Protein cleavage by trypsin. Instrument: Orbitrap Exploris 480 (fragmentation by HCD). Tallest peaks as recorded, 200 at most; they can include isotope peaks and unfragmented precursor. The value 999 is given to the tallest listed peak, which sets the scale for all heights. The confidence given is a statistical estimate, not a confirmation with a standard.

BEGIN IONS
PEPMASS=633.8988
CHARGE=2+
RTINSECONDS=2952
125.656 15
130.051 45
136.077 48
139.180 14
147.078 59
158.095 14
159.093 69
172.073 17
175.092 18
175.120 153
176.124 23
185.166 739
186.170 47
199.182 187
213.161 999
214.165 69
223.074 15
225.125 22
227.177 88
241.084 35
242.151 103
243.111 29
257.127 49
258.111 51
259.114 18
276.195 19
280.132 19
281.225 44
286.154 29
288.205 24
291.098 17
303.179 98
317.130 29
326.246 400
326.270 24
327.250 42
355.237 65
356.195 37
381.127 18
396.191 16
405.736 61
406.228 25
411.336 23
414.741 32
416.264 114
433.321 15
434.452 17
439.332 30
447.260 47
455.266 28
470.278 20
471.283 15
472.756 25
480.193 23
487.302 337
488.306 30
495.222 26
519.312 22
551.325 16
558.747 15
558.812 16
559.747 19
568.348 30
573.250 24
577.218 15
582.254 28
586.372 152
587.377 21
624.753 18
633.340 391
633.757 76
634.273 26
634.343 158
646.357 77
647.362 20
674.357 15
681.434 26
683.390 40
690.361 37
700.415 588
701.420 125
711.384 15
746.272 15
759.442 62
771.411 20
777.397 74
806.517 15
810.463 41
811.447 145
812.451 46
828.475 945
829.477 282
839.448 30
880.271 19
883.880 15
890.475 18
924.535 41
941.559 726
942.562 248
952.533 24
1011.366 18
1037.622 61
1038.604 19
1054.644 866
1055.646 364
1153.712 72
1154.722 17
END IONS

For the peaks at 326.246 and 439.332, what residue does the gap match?
The gap equals 113.086 and corresponds to leucine or isoleucine (L/I), which has a residue mass of 113.084.

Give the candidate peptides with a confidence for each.
IVLLQNVALQR
Certainty: almost certain, 99%

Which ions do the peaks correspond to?
175.12 -> y1 | 303.18 -> y2 | 416.26 -> y3 | 487.30 -> y4 | 586.37 -> y5 | 700.42 -> y6 | 828.48 -> y7 | 414.74 -> y7(2+) | 941.56 -> y8 | 1054.64 -> y9 | 1153.71 -> y10 | 213.16 -> b2 | 326.25 -> b3 | 439.33 -> b4 | 681.43 -> b6 | 158.10 -> y1-NH3 | 286.15 -> y2-NH3 | 470.28 -> y4-NH3 | 683.39 -> y6-NH3 | 811.45 -> y7-NH3 | 406.23 -> y7-NH3(2+) | 924.54 -> y8-NH3 | 1037.62 -> y9-NH3 | 519.31 -> y9-NH3(2+) | 185.17 -> a2 | 411.34 -> a4 | 199.18 -> LL-CO internal | 227.18 -> LL internal | 242.15 -> LQ internal | 243.11 -> QN internal | 355.24 -> LLQ internal | 356.20 -> LQN internal | 455.27 -> LQNV internal | 176.12 -> y1 13C | 186.17 -> a2 13C | 214.17 -> b2 13C | 327.25 -> b3 13C | 488.31 -> y4 13C | 587.38 -> y5 13C | 701.42 -> y6 13C | 812.45 -> y7-NH3 13C | 829.48 -> y7 13C | 942.56 -> y8 13C | 1055.65 -> y9 13C | 1154.72 -> y10 13C

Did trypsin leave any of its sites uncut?
No missed cleavages.

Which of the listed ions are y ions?
y1, y2, y3, y4, y5, y6, y7, y8, y9 and y10.

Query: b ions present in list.
b2, b3, b4 and b6.